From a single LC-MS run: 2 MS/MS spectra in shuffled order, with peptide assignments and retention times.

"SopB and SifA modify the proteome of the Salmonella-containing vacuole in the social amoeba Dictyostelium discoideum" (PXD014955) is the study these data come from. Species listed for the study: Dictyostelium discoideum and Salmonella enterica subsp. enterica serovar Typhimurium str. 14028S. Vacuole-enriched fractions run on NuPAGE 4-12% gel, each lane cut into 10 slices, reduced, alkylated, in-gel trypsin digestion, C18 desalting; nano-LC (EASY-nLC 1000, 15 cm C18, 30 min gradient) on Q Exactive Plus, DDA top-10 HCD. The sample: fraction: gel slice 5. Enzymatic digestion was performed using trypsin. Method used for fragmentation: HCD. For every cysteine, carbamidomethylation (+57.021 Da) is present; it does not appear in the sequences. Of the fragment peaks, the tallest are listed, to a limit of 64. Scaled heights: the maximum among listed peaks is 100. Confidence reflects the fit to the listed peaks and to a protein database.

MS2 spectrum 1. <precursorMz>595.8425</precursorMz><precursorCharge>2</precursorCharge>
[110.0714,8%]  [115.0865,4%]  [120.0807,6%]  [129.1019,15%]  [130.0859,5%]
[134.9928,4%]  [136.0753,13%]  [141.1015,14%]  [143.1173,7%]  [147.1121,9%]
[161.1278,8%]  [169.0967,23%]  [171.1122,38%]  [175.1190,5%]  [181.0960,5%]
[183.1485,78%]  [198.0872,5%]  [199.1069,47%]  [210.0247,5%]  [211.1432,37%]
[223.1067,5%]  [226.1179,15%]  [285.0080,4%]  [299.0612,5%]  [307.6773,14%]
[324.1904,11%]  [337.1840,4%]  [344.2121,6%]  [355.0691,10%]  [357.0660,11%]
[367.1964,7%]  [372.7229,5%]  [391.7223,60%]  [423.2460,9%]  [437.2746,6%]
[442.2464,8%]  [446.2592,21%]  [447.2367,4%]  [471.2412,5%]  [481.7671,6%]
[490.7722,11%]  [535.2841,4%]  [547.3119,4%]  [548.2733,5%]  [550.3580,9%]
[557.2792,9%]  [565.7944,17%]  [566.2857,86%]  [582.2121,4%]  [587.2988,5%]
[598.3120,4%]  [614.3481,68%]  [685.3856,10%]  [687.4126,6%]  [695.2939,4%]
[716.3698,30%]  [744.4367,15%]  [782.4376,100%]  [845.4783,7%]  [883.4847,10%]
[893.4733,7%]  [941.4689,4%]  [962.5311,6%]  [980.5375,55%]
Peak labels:
147.1121	y1+ +K
446.2592	y4+ +PTT
614.3481	y6+ +PA
307.6773	y6++
685.3856	y7+ +A
782.4376	y8+ +P
391.7223	y8++
883.4847	y9+ +T
442.2464	y9++
980.5375	y10+ +P
490.7722	y10++
547.3119	y11++ +L
211.1432	b2+ +PL
129.1019	y1-H2O+
130.0859	y1-NH3+
962.5311	y10-H2O+
481.7671	y10-H2O++
183.1485	a2+
141.1015	int. PA-CO
169.0967	int. PA
171.1122	int. PT-CO
181.0960	int. PT-H2O
199.1069	int. PT
337.1840	int. PAPA
367.1964	int. PTPA
535.2841	int. PTPAPA
Proposed peptides: {"PLPTPAPAPTTK": "confident"}
tR = 9.3 min

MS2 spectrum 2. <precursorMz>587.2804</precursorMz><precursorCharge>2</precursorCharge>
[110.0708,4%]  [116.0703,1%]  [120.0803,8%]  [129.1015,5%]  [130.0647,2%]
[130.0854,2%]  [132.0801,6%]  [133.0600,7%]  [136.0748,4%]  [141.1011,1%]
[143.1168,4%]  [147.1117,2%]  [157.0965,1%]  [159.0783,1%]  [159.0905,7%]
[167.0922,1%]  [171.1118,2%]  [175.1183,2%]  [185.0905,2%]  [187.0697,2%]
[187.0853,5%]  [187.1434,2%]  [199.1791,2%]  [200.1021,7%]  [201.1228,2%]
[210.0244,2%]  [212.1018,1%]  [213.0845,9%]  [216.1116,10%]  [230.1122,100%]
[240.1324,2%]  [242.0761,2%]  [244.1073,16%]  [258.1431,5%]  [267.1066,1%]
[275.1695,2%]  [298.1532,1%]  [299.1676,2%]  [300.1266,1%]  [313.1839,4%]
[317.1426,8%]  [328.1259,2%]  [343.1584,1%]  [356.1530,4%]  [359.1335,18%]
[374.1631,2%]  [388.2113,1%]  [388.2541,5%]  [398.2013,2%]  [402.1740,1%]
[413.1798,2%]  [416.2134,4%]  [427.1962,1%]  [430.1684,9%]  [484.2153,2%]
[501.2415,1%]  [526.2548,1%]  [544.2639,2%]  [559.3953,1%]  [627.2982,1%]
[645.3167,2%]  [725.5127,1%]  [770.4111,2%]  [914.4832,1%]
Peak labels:
133.0600	y1+ +N
230.1122	y2+ +P
317.1426	y3+ +S
374.1631	y4+ +G
544.2639	y6+ +GL
645.3167	y7+ +T
244.1073	b2+ +GW
359.1335	b3+ +D
430.1684	b4+ +A
212.1018	y2-H2O+
213.0845	y2-NH3+
356.1530	y4-H2O+
526.2548	y6-H2O+
627.2982	y7-H2O+
216.1116	a2+
402.1740	a4+
143.1168	int. AV-CO
157.0965	int. SP-CO
171.1118	int. AV
185.0905	int. SP
187.0697	int. DA
201.1228	int. VT
240.1324	int. VTG-H2O
258.1431	int. VTG
159.0905	imm. W
Proposed peptides: {"GWDAVTGLGSPN": "confident"}
tR = 16.4 min